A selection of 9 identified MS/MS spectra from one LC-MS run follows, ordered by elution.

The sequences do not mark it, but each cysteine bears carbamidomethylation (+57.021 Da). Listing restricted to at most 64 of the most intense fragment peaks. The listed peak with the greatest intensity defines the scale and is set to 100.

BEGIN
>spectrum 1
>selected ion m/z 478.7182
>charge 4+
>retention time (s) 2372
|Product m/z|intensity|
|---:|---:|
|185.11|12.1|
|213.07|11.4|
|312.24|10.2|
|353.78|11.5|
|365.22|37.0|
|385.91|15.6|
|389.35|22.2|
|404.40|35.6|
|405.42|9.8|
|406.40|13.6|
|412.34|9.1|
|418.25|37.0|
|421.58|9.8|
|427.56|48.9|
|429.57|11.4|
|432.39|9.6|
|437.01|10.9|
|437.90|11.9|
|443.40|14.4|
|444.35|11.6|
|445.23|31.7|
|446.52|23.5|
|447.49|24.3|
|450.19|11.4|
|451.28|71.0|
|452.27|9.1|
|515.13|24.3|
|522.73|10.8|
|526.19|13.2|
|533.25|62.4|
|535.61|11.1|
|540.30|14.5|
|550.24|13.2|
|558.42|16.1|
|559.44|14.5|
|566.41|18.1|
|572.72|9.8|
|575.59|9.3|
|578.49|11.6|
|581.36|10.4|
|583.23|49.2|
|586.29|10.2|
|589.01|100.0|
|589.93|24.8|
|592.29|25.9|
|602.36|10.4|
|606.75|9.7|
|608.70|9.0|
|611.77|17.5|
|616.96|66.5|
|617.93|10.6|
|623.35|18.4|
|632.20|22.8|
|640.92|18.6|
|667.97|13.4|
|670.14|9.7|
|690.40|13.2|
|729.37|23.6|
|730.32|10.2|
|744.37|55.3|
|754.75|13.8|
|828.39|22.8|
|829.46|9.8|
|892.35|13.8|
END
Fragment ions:
533.25,y4
427.56,b10+++
365.22,y6++
404.40,y3
445.23,b3
592.29,b9++
729.37,y6
640.92,b10++
754.75,b12++
892.35,y7 or b7
690.40,b11++
730.32,y6 isotope
405.42,y3 isotope
670.14,y11++
Likeliest peptide: FCHECGTKYPVEWAK
Probability: 0.99
Modifications: only the fixed ones; Protein: Zinc finger C2HC domain-containing protein 1A (Zc2hc1a, Q8BJH1)

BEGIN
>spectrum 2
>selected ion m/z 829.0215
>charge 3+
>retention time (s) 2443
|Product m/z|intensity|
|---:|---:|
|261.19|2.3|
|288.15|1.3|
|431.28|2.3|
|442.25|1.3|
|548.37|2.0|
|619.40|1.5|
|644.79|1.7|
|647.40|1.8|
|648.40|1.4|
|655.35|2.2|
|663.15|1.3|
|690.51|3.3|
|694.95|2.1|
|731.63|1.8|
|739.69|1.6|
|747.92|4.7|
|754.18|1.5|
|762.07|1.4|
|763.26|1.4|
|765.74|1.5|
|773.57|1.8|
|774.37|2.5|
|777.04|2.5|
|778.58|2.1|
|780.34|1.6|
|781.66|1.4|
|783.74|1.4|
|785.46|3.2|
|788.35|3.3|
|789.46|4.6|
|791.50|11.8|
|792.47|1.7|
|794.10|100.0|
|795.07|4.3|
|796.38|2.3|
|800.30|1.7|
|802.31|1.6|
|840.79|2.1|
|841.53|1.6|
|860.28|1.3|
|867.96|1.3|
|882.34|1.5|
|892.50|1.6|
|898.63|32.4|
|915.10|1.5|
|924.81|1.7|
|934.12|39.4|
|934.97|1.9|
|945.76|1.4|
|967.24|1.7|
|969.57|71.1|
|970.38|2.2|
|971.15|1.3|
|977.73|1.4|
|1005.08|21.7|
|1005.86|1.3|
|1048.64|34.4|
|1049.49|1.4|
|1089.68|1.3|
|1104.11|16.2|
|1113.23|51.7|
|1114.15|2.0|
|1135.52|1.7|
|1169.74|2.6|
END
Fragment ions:
969.57,y18++
1113.23,y21++
934.12,y17++
1048.64,y20++
898.63,y16++
1005.08,y19++
1104.11,y21-H2O++
791.50,y14++
747.92,y13++
1169.74,y22++
261.19,b2
431.28,y4
840.79,y15++
548.37,b5
Likeliest peptide: FLESAAADVSDEDEDEDTDGRAK
Probability: 0.99
Modifications: none; Protein: Striatin (Strn, O55106)

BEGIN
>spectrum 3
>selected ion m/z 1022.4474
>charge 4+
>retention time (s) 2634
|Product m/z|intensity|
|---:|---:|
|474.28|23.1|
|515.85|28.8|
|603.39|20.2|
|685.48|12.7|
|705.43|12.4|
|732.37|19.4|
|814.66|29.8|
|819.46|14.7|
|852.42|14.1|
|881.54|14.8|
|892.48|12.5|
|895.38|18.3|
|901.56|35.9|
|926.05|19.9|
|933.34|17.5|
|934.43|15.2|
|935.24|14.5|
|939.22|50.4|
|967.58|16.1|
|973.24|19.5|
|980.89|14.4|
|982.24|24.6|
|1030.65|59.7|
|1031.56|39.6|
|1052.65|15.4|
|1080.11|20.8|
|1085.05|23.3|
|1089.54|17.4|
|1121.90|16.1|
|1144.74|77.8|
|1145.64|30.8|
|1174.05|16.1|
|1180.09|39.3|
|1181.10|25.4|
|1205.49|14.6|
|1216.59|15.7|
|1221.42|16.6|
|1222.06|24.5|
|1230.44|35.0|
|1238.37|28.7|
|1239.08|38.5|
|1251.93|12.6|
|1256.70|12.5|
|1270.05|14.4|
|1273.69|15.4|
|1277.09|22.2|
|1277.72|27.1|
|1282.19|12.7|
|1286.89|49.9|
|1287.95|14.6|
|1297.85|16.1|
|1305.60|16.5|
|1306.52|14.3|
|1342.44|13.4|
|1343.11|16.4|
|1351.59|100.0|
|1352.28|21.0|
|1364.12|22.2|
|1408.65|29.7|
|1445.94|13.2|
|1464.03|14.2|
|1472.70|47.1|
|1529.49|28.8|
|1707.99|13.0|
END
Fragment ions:
1144.74,y10
1030.65,y9
939.22,b26+++
1286.89,b24++
1031.56,y9 isotope
1230.44,b23++
1145.64,y10 isotope
515.85,y9++
1529.49,b28++
1277.72,b24-H2O++
474.28,y4
603.39,y5
732.37,y6 or b14++
1216.59,b12-NH3
1273.69,y11
819.46,y7
1342.44,b25-H2O++
1256.70,y11-NH3
Likeliest peptide: NQATSASSEKDNDDDQSDKGTYTIELENPNSEEVEAR
Probability: 0.90
Modifications: none

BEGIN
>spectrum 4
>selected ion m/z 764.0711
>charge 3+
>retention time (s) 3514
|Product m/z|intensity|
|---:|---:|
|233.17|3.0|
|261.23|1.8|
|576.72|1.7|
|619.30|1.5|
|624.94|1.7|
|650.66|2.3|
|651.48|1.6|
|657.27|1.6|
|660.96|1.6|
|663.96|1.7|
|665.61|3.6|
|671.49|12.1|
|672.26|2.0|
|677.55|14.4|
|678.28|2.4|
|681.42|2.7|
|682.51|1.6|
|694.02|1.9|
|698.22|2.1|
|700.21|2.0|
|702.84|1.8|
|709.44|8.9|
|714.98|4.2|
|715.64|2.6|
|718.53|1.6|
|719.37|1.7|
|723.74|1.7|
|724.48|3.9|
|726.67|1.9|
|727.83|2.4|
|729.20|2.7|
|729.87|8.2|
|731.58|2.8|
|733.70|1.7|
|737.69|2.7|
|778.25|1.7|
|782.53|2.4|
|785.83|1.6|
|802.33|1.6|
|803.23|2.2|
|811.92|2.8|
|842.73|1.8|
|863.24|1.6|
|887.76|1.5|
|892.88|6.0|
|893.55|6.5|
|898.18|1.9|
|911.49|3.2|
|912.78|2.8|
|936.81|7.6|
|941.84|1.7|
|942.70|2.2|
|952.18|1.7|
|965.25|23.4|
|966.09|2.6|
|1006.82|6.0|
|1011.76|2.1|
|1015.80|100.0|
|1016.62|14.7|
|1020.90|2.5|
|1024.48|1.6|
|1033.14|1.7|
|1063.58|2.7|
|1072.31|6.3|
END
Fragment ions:
1015.80,y17++
965.25,y16++
677.55,y17+++ or y5-H2O
671.49,y17-H2O+++
936.81,y15++
892.88,y14++
911.49,y7
233.17,a2
782.53,y6
678.28,y5-NH3
698.22,y11++
Likeliest peptide: FLTGSYQVLEKIESEQYKK
Probability: 0.99
Modifications: none; Protein: Arf-GAP with GTPase, ANK repeat and PH domain-containing protein 2 (Agap2, Q3UHD9)

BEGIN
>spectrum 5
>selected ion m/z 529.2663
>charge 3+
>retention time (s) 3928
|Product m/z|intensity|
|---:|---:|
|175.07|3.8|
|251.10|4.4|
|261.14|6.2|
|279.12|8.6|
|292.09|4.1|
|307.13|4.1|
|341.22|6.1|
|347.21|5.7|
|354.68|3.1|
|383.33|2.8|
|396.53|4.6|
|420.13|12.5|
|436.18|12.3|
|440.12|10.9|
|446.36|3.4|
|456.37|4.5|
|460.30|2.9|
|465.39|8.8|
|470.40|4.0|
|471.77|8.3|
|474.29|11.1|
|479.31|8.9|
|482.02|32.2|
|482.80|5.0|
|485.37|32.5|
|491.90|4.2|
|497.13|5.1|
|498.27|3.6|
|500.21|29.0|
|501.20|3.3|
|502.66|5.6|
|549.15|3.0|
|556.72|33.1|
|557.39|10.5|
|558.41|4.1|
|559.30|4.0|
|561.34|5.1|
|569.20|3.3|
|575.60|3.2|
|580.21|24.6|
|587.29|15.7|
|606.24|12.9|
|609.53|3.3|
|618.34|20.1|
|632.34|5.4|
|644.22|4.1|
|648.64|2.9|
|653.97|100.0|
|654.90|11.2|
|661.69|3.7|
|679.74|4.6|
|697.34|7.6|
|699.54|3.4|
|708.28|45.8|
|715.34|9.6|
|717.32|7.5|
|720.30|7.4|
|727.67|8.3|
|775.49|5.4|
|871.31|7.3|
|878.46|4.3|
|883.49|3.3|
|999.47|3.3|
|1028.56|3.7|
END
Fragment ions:
708.28,y5
556.72,y9++
500.21,y8++
580.21,y4
587.29,b6
606.24,y10++
420.13,y3
436.18,y6++
474.29,b5
440.12,b9++
715.34,b8
471.77,y7++
697.34,b8-H2O
720.30,b13++
871.31,y6
347.21,a4
679.74,y11++
878.46,b9
307.13,y2
999.47,y8
Likeliest peptide: GLGFVLGAYQCICK
Probability: 0.99
Modifications: only the fixed ones; Protein: Metabotropic glycine receptor (Gpr158, Q8C419)

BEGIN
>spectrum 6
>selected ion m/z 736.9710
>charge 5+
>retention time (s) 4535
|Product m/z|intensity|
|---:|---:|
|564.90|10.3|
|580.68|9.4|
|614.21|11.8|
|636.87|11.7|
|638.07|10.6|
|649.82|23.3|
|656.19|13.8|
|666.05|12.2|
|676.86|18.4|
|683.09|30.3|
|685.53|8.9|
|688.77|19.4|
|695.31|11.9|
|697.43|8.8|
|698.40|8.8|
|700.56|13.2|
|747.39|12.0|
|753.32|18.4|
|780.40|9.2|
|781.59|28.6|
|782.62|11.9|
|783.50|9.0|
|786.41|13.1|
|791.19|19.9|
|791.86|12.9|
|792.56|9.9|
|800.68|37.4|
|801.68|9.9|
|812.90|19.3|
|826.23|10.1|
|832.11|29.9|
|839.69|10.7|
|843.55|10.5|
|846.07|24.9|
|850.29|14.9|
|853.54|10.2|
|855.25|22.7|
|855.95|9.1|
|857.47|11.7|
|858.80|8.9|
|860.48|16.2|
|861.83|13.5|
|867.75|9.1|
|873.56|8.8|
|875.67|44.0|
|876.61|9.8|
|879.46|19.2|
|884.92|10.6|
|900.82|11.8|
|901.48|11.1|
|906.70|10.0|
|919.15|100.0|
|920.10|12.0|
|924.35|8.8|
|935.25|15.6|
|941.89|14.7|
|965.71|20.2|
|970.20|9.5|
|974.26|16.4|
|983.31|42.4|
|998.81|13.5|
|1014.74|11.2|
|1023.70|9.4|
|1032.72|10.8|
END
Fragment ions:
919.15,y16++
875.67,y15++
983.31,y17++
860.48,b7
747.39,b6
1032.72,y18++
Likeliest peptide: LNQYDLLGQTVDSGIVQSSTGEYVVMTTHFHLK
Probability: 0.90
Modifications: none; Protein: Gamma-aminobutyric acid receptor subunit alpha-1 (Gabra1, P62812)

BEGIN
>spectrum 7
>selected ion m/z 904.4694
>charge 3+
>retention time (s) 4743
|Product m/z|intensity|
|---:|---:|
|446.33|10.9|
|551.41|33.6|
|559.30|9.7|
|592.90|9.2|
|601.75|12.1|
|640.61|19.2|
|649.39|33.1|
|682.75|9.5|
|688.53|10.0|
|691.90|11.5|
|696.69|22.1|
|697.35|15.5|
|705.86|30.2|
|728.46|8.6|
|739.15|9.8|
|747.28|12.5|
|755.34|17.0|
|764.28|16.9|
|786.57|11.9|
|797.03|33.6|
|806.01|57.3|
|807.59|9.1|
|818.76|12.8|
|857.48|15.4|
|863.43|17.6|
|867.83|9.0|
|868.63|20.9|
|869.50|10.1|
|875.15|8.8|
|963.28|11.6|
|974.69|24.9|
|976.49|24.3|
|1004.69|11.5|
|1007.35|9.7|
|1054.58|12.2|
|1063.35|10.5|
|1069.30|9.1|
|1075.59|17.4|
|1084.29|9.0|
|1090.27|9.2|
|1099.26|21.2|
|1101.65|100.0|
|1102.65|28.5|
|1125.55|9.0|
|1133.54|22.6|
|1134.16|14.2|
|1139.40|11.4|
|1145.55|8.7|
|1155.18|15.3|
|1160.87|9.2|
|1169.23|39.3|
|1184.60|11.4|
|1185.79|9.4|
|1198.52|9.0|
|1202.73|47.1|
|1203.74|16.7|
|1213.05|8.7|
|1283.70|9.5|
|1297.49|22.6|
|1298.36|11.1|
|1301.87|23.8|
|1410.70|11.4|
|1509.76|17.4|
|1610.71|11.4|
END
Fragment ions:
1101.65,y10
806.01,b16++
1202.73,y11
1169.23,b23++
551.41,y10++
797.03,b16-H2O++
649.39,b13++
705.86,b14++
1102.65,y10 isotope
974.69,y18-H2O++
1301.87,y12
1133.54,b22++
1297.49,b13
1509.76,b15
755.34,b15++
1203.74,y11 isotope
857.48,y8
786.57,y7
1004.69,y9
1184.60,b12
1610.71,b16
1410.70,b14
1298.36,b13 isotope
446.33,y4
559.30,y5
1185.79,b12 isotope
592.90,b12++
Likeliest peptide: NSSVASEAHGEDLIVTPFAQVLASLR
Probability: 0.99
Modifications: none; Protein: 3',5'-cyclic-AMP phosphodiesterase 4A (Pde4a, O89084)

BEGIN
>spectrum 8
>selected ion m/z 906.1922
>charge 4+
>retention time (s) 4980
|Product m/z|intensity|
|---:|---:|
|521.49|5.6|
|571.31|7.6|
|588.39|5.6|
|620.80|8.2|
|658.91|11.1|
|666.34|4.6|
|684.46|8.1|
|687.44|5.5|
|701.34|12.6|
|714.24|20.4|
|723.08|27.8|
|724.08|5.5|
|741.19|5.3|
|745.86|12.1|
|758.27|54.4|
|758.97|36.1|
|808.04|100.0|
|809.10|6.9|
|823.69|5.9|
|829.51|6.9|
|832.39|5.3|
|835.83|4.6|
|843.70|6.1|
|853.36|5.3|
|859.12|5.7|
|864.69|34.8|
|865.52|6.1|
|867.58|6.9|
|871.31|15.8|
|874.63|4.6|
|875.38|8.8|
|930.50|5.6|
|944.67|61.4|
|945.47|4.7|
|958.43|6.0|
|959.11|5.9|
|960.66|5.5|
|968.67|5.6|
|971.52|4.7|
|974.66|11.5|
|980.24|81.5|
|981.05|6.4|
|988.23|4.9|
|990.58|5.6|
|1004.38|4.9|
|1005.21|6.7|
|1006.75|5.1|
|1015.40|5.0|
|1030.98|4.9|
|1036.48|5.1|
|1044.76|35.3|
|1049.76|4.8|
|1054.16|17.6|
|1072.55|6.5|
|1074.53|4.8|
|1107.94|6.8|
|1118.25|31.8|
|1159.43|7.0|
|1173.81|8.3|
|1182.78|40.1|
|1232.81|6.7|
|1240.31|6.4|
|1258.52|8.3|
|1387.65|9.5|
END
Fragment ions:
808.04,y14++
980.24,y17++
944.67,y16++
758.27,y13++
1182.78,y20++
1044.76,y18++
864.69,y15++
1118.25,y19++
723.08,y12++
1054.16,b18++
701.34,b6
745.86,y19+++
974.66,y25+++
658.91,y11++
1387.65,b12
1258.52,b11
1173.81,y20-H2O++
1159.43,b10
829.51,b7
1072.55,b9
958.43,b8
588.39,b5
1004.38,b17++
Likeliest peptide: TMVQQIQENSVEFEACLVAQCDALIDALNRR
Probability: 0.99
Modifications: only the fixed ones

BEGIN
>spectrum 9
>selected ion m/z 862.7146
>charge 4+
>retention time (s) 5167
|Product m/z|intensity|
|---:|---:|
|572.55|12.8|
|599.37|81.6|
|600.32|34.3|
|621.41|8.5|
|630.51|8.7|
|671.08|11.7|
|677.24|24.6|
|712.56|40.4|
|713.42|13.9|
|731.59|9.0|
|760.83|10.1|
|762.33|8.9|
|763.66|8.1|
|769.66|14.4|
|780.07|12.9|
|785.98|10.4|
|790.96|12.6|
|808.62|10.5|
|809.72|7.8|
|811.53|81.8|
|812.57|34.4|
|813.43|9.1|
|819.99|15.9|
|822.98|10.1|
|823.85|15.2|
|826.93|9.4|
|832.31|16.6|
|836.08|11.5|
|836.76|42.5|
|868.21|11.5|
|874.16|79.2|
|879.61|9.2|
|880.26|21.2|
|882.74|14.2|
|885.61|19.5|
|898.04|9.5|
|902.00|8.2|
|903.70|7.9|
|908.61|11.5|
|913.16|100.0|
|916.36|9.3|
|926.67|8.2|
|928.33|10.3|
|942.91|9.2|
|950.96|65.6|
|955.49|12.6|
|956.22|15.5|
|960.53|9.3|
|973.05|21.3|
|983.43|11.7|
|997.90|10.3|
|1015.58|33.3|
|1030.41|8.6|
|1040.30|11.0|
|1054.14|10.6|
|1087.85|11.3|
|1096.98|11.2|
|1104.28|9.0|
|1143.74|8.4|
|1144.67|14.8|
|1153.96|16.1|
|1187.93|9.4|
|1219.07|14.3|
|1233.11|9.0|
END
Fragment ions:
811.53,y7
599.37,y5
712.56,y6
812.57,y7 isotope
600.32,y5 isotope
880.26,b19++
885.61,b10
1144.67,b13
882.74,y8
713.42,y6 isotope
731.59,b16++
1233.11,b24++
630.51,b7 or b14++
1143.74,y10
Likeliest peptide: AAASLDTAALSATDMALALNRYLCTAVLPLLTR
Probability: 0.90
Modifications: only the fixed ones

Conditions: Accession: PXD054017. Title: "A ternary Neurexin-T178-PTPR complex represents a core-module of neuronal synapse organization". Species listed for the study: Mus musculus and Rattus norvegicus. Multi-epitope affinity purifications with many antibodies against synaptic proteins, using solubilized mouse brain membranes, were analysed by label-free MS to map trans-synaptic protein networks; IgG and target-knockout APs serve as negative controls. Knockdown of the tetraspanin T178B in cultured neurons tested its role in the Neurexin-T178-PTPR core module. Experimental condition: material: brain membrane fraction; treatment: affinity purification with anti-GBRG2; method: Orbitrap Elite, CID top10. The sample was digested using trypsin. The fragment scans are low resolution (about ±0.5 m/z).